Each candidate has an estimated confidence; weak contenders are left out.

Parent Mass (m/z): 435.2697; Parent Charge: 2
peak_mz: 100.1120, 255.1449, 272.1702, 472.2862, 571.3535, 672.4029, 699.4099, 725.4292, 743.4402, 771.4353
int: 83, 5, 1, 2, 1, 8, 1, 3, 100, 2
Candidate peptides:
* LQSRLPR 55%
* none of these 45%
Matched peaks:
255.1449 → y2-NH3+
272.1702 → y2+

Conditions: Species of origin: Mus musculus. For digestion, trypsin was used. Instrument = Orbitrap Exploris 480; fragmentation = HCD.